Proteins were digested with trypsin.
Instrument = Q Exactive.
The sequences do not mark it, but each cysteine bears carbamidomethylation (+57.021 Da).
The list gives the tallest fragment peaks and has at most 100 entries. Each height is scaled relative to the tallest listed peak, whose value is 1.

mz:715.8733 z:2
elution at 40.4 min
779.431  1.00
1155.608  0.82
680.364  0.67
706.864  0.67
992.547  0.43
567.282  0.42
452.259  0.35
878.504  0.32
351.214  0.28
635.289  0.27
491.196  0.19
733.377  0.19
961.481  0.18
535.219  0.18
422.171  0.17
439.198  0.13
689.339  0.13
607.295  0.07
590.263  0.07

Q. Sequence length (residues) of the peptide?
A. 12 amino acid residues.

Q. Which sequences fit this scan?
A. {"QFYNVVIDTFGK": "99%"}

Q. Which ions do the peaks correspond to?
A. [(452.26, "y4"), (567.28, "y5"), (680.36, "y6"), (779.43, "y7"), (878.50, "y8"), (992.55, "y9"), (1155.61, "y10"), (439.20, "b3"), (422.17, "b3-NH3"), (635.29, "b5-NH3"), (733.38, "b6-H2O"), (961.48, "b8-H2O"), (706.86, "parent-H2O++")]